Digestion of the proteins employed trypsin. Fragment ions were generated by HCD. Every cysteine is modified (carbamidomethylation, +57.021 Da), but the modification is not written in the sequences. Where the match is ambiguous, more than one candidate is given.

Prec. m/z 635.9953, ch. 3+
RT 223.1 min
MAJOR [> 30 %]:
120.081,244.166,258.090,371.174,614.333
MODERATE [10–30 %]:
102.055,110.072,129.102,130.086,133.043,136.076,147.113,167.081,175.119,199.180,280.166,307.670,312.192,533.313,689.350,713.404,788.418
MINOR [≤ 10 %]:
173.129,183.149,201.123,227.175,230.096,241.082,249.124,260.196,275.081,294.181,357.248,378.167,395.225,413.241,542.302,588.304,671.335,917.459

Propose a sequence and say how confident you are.
TPITFEVEEFVPCIPK
Posterior probability: 0.99
Could also be: nothing close

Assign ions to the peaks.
[(102.06, "immonium E"), (120.08, "immonium F"), (129.10, "y1-H2O"), (130.09, "y1-NH3"), (133.04, "immonium C(cam)"), (147.11, "y1"), (230.10, "int PC-CO"), (244.17, "y2"), (249.12, "int TF"), (258.09, "int PC"), (294.18, "b3-H2O"), (307.67, "y5++"), (312.19, "b3"), (357.25, "y3"), (371.17, "int PCI"), (378.17, "int TFE"), (395.23, "b4-H2O"), (413.24, "b4"), (542.30, "b5-H2O"), (588.30, "int PITFE"), (614.33, "y5"), (671.34, "b6-H2O"), (689.35, "b6"), (713.40, "y6"), (788.42, "b7"), (917.46, "b8")]

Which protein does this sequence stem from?
Dedicator of cytokinesis protein 9 (DOCK9, Q9BZ29), residues 616 to 631.

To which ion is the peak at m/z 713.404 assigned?
m/z 713.404: y6, the last 6 residues (VPCIPK), charge 1+.

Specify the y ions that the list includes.
y1, y2, y3, y5 and y6.